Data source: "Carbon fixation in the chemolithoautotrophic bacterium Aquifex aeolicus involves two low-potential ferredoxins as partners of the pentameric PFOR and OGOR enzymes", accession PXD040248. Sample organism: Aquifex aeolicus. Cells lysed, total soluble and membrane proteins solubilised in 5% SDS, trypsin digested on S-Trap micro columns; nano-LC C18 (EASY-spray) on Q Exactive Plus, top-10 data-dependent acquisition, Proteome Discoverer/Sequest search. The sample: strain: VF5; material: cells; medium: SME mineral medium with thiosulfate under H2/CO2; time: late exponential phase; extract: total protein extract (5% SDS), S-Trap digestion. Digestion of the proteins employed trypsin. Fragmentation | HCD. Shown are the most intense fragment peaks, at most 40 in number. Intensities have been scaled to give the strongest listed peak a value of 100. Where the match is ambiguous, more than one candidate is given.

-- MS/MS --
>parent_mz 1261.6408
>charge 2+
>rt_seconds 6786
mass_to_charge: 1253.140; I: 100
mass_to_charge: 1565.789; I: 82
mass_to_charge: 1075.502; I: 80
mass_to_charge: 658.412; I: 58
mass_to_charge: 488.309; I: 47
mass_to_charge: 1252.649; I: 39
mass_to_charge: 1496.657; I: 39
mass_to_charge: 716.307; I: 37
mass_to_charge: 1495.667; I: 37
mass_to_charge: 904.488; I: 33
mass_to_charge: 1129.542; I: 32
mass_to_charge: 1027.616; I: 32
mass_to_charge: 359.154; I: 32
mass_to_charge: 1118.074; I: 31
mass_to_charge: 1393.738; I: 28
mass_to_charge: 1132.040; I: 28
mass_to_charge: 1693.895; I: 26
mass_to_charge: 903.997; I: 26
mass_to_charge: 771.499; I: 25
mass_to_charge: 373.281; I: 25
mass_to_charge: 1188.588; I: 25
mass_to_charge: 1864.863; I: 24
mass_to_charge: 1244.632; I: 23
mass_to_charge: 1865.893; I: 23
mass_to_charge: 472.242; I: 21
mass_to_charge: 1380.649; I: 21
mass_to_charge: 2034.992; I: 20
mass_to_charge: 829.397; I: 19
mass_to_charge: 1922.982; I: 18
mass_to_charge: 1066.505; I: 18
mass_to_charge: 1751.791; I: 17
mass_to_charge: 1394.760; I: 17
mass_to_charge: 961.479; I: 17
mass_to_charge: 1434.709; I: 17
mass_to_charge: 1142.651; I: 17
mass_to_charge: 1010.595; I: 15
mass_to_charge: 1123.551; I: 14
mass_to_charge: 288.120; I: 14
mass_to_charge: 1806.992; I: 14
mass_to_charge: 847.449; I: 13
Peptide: ASEALEDLKGDNHDQQLGIDIIK
Probability: 99%
Chemical formula: C107H176N30O40
Precursor error: +0.4 ppm
Intensity explained: 84%
Cleavages seen: 15 of 22
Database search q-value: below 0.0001
Protein: Chaperonin GroEL (groEL, O67943)
Position in protein: 422-444
Protein's organism: Aquifex aeolicus
Measured neutral mass: 2521.267 Da
Order not shown by the fragments: A1-E3, E6-D7, G10-D11, N12-H13, G18-I19
Peak labels:
b_3	288.120
b_4	359.154
y_3	373.281
b_5	472.242
y_4	488.309
y_6	658.412
b_7	716.307
y_7	771.499
b_8	829.397
y_15^2	847.449
y_16^2	903.997
y_9-17	1010.595
y_9	1027.616
b_20-18^2	1066.505
b_20^2	1075.502
y_20^2	1118.074
b_21-17^2	1123.551
b_11	1129.542
b_21^2	1132.040
y_10	1142.651
b_22^2	1188.588
parent-18^2	1252.649
parent-17^2	1253.140
b_13	1380.649
y_12	1393.738
b_14	1495.667
y_14	1565.789
y_15	1693.895
b_16	1751.791
y_16	1806.992
b_17	1864.863
b_19	2034.992